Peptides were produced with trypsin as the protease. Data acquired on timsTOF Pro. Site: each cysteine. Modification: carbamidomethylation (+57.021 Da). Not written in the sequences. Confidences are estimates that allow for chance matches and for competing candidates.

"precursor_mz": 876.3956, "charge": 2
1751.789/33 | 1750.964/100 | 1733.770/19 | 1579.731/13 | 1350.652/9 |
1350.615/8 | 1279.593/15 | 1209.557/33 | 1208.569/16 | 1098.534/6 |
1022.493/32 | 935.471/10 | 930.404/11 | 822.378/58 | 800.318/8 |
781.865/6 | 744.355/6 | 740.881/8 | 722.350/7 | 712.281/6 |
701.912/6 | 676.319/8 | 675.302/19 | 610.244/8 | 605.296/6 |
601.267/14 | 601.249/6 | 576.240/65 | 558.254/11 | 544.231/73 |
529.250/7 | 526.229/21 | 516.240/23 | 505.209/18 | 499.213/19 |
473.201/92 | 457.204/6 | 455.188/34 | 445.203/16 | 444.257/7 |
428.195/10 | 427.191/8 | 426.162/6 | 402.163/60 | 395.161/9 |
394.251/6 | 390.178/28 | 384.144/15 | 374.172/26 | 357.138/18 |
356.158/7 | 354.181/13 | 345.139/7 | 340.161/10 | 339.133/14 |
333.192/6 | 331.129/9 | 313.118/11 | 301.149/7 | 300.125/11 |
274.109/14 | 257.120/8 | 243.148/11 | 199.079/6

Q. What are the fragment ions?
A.
390.178: y3
505.209: y4
576.240: y5
675.302: y6
822.378: y7
935.471: y8
1022.493: y9
1208.569: y11
1279.593: y12
1350.615: y13
1579.731: y16
331.129: b4
402.163: b5
473.201: b6
544.231: b7
601.249: b8
930.404: b11
781.865: y16-NH3²⁺
313.118: b4-H2O
384.144: b5-H2O
455.188: b6-H2O
526.229: b7-H2O
712.281: b9-H2O
445.203: a6
516.240: a7
1751.789: precursor
301.149: int(TGAA)
345.139: int(DTGA)

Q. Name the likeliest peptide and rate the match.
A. GDTGAAAGESLFVAN(+0.98)HAY, confident, 99%

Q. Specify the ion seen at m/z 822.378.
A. m/z 822.378 is labelled y7, which refers to the last 7 residues (FVANHAY), charge 1+.

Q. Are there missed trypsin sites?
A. There are none.

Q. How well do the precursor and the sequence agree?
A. The calculated m/z comes out at 876.3972, for an error of -1.8 ppm.

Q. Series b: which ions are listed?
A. b4, b5, b6, b7, b8 and b11.